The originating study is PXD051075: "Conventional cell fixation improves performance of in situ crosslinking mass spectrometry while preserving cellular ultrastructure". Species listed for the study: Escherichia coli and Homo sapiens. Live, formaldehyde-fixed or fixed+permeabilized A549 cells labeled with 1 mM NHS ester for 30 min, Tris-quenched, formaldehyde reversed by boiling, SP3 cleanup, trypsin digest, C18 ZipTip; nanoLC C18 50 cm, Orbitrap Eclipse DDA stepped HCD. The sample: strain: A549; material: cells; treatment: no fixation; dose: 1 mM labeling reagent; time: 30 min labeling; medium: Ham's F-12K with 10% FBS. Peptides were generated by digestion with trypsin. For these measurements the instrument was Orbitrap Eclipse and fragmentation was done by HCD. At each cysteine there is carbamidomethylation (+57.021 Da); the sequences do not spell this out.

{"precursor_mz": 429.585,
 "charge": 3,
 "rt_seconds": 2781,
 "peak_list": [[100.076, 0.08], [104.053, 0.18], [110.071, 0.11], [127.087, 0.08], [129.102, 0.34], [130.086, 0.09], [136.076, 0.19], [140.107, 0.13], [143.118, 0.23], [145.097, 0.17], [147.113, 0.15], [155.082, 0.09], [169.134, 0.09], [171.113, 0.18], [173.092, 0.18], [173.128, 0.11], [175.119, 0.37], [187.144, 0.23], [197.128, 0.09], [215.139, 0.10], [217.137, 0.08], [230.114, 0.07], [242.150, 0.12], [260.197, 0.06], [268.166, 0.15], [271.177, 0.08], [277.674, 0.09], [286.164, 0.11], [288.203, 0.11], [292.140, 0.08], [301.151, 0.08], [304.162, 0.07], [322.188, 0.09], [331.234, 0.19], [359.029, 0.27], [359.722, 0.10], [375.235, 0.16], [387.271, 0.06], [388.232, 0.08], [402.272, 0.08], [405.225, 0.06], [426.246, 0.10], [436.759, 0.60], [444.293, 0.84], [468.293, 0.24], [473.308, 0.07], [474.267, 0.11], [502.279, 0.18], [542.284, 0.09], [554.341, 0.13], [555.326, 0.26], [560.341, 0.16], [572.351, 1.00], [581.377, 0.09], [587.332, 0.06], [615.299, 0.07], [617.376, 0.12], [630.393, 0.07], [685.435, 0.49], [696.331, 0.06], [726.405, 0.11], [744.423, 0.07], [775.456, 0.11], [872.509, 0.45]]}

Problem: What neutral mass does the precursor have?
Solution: First m/z − 1.00728, then × 3: 1285.733 Da.

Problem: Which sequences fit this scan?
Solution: IGIMPGHIHK[+56.0262]K
P(correct): 90%
Next best: none found

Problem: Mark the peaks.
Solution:
- 104.05: imm(M)
- 110.07: imm(H)
- 129.10: y1-H2O
- 130.09: y1-NH3
- 143.12: a2
- 147.11: y1
- 171.11: b2
- 292.14: PGH internal
- 331.23: y2
- 359.72: y5^2+
- 388.23: y6^2+
- 405.23: PGHI internal
- 436.76: y7^2+
- 468.29: y3
- 502.28: y8^2+
- 542.28: PGHIH internal
- 581.38: y4
- 587.33: y10^2+
- 726.41: PGHIHK[+56.0262] internal
- 775.46: y6
- 872.51: y7